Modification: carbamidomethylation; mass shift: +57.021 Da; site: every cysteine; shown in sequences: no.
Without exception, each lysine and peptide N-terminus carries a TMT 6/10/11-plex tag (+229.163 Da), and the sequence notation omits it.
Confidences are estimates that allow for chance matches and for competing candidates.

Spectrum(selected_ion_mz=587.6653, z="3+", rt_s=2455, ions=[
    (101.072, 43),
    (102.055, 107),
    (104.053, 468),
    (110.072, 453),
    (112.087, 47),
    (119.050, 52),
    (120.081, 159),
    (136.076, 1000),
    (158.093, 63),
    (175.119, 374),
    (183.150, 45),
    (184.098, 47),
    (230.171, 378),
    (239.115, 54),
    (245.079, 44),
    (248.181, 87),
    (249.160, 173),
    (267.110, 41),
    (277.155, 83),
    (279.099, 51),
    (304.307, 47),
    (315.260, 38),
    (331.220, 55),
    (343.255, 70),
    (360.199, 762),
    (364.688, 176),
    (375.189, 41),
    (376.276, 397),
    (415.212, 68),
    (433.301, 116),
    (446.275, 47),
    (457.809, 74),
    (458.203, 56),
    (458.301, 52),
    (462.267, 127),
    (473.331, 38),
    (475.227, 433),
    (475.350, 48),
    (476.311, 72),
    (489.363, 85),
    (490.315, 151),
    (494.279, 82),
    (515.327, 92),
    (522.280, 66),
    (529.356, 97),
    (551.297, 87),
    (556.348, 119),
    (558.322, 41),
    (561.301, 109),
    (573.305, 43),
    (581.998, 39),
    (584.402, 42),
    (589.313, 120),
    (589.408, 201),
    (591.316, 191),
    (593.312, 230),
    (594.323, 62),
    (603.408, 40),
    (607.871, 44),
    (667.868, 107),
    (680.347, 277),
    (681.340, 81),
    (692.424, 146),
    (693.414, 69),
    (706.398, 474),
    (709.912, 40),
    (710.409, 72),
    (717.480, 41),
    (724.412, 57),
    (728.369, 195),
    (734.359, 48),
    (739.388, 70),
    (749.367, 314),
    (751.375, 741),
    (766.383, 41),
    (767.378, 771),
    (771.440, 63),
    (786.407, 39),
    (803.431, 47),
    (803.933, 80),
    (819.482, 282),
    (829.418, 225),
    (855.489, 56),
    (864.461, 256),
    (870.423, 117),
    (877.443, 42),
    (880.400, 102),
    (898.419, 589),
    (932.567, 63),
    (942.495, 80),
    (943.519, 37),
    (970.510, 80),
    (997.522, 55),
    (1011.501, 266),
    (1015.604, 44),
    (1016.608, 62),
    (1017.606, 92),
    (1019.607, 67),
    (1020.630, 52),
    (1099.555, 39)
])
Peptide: YEALLLTHESSIR
Estimated probability: 99%
Monoisotopic mass: 1759.9671 Da
Share of listed intensity explained: 32%
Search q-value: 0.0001
Precursor neutral mass: 1759.974 Da
Order taken from the database: Y1-E2, S10-I12
Ion assignments:
102.055: imm E
110.072: imm H
112.087: imm R-NH3
136.076: imm Y
158.093: y1-NH3
175.119: y1
230.171: tag ion
364.688: y6++
415.212: y7++
462.267: y4
494.279: a2
522.280: b2
573.305: y5-H2O
591.316: y5
593.312: b3
706.398: b4
728.369: y6
819.482: b5
829.418: y7
932.567: b6
942.495: y8
1015.604: b7-H2O
Likely also present: TYGESMLYLDGQR/3 at m/z 587.96, with y3 360.199, y4 475.227, b4 680.347, y6 751.375, b5 767.378, y7 864.461, b6 898.419, b7 1011.501

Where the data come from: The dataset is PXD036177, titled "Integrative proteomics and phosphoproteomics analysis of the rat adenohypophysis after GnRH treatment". Organism of origin: Rattus norvegicus. Recorded for this sample: material: adenohypophysis; multiplexed conditions: negative control and GnRH (gonadorelin) treated. enzyme=trypsin. Fragmentation by HCD; spectra measured on Q Exactive HF.